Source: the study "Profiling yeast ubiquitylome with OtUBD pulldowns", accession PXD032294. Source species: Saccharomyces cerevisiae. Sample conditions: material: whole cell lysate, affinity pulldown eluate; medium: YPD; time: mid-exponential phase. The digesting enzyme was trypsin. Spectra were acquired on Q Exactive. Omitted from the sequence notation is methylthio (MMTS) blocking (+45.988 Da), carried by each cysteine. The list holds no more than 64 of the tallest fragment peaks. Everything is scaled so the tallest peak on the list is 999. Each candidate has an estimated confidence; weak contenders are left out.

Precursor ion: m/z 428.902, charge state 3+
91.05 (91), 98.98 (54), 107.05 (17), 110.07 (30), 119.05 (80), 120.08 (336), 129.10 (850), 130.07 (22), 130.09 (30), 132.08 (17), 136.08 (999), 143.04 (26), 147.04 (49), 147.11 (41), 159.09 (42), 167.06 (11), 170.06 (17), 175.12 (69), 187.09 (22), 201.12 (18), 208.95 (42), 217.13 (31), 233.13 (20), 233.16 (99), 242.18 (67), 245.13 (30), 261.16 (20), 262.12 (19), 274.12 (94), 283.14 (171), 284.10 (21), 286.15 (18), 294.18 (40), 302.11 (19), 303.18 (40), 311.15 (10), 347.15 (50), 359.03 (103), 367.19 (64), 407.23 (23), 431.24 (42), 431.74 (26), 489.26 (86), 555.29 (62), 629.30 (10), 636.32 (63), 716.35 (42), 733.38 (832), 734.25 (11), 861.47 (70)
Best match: YFLKPFWQR (prob. 0.99)
Mods: none
Chemical formula: C66H89N15O12
Calculated mass: 1283.6815 Da
Protein match: Choline/ethanolaminephosphotransferase 1 (EPT1, P22140)
Species: Saccharomyces cerevisiae
Observed mass: 1283.684 Da
Annotated peaks:
- immonium Y, 136.08
- y5, 733.38
- immonium F, 120.08
- a2, 283.14
- int. FL-CO, 233.16
- y3, 489.26
- y6, 861.47
- y1, 175.12
- int. LK, 242.18
- y5^2, 367.19
- y4, 636.32
- immonium W, 159.09
- y5-NH3, 716.35
- y6^2, 431.24
- y2, 303.18
- y3^2, 245.13
- int. FL, 261.16
- y2-NH3, 286.15